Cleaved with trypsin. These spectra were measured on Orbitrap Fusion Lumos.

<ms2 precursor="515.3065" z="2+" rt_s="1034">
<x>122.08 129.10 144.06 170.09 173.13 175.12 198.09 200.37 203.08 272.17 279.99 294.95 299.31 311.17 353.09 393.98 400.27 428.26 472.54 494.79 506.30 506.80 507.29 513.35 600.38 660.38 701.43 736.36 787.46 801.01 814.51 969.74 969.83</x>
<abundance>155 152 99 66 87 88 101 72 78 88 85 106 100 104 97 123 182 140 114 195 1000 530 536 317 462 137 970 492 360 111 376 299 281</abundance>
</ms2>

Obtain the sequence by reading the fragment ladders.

Precursor neutral mass is 1028.598 Da (m/z 515.3065, charge state 2+).

y series | from C-terminus | start H2O + H+ (19.018):
y1 175.12: +156.10 = R
y2 272.17: +97.05 = P
y3 400.27: +128.10 = K
y4 513.35: +113.08 = L/I
y5 600.38: +87.03 = S
y6 701.43: +101.05 = T
y7 814.51: +113.08 = L/I
MH+ - last y ion: 215.10 = a gap, perhaps N + T, or Q + S

These singly charged ions give only part of the sequence: <gap 215.10>LTSLKPR. Mass does not tell L from I, so L stands for either.

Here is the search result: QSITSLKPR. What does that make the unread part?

QS weighs 215.091, for the gap of 215.10.
The peptide's calculated mass is 1028.598 Da.

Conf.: 0.99
Fragment annotation: 175.12 (y1) | 272.17 (y2) | 400.27 (y3) | 513.35 (y4) | 600.38 (y5) | 701.43 (y6) | 814.51 (y7) | 198.09 (b2-H2O) | 311.17 (b3-H2O) | 506.30 (precursor-H2O 2+) | 506.80 (precursor-NH3 2+) | 507.29 (precursor-NH3 2+ iso1)